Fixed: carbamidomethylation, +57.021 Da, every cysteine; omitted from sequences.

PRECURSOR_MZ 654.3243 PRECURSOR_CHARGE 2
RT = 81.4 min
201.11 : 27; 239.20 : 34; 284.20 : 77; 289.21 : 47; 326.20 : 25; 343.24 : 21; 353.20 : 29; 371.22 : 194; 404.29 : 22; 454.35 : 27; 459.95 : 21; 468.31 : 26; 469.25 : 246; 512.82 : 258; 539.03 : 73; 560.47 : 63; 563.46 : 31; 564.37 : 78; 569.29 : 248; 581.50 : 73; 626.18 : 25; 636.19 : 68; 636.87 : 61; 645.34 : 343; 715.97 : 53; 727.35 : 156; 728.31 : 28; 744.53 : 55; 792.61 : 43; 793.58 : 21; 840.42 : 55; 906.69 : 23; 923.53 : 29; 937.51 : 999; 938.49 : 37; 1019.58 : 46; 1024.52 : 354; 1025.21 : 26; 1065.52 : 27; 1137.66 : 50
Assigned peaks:
mz,ion
284.20,b_3
289.21,y_2
343.24,a_4
353.20,b_4-H2O
371.22,b_4
404.29,y_3
468.31,b_5
469.25,y_7 2+
512.82,y_8 2+
563.46,b_6-H2O
564.37,y_4
569.29,y_9 2+
581.50,b_6
645.34,precursor-H2O 2+
727.35,y_5
728.31,y_5 isotope
744.53,b_7
840.42,y_6
937.51,y_7
938.49,y_7 isotope
1019.58,b_9
1024.52,y_8
1137.66,y_9
Candidate sequences:
#1 GILSPIYCDNR | 99%
Modifications: only the fixed ones | Precursor error: +0.1 ppm | Matched intensity: 84% | Bonds covered: 8 of 10 | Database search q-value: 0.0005 | Organism: Bacillus subtilis | Stretches of unproven order: G1-I2, N10-R11

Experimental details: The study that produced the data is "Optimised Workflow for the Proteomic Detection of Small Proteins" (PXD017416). Source species: Bacillus subtilis subsp. subtilis str. 168. Experimental condition: strain: 168 trp+; material: cells; extract: trypsin digest; method: LTQ Orbitrap Elite, CID. Proteolytic enzyme: trypsin. Peptides were fragmented with CID. Fragment masses are of low resolution, good to about 0.5 m/z.